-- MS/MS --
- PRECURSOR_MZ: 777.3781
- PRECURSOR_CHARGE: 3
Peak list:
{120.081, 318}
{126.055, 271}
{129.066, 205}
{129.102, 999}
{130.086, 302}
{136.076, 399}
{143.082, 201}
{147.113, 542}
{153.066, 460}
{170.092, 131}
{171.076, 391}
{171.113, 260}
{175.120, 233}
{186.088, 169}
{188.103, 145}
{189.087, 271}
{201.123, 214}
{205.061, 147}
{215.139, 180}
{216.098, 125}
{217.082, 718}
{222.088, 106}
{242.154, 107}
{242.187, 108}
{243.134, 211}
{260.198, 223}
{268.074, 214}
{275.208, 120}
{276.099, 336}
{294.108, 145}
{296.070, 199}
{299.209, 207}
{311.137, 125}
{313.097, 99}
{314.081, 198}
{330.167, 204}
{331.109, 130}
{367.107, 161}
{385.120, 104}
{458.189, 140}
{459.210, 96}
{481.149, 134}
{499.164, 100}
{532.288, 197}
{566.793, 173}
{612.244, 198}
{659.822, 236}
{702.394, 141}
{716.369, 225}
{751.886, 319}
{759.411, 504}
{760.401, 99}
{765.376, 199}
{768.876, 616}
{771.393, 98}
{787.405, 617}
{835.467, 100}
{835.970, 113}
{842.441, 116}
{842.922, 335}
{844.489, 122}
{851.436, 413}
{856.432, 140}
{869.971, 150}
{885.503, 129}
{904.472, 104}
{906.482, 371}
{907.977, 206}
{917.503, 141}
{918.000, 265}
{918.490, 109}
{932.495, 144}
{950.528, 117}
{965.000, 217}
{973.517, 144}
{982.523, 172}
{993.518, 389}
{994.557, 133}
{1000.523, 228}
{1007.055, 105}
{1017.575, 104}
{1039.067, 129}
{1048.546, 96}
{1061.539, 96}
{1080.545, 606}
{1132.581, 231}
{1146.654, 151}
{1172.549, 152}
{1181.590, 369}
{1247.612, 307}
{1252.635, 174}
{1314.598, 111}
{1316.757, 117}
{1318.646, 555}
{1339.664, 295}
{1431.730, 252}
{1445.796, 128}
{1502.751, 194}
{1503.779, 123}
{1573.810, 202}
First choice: [+42.0106]-QC[+57.0215]ANLQAAIADAEQRGEMALK (confidence 50%)
Precursor neutral mass: 2329.112 Da
Peak assignments:
y1 147.113
y2 260.198
y8 932.495
y9 1061.539
y10 1132.581
y10 2+ 566.793
y11 1247.612
y12 1318.646
y12 2+ 659.822
y13 1431.730
y13 2+ 716.369
y14 2+ 751.886
y15 1573.810
y15 2+ 787.405
y16 2+ 851.436
y17 2+ 907.977
y18 2+ 965.000
y19 2+ 1000.523
b1 171.076
b2 331.109
y1-H2O 129.102
y1-NH3 130.086
y2-H2O 242.187
y16-NH3 2+ 842.922
b2-H2O 313.097
b2-NH3 314.081
b3-NH3 385.120
b4-NH3 499.164
b5-NH3 612.244
a1 143.082

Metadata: Sample from Homo sapiens. Conditions of this sample: material: integrin adhesion complexes from keratinocytes; time: 72 h culture; extract: DTBP-crosslinked integrin adhesion complex isolation, in-gel trypsin digestion. The enzyme used for digestion was trypsin. Which instrument? Q Exactive HF.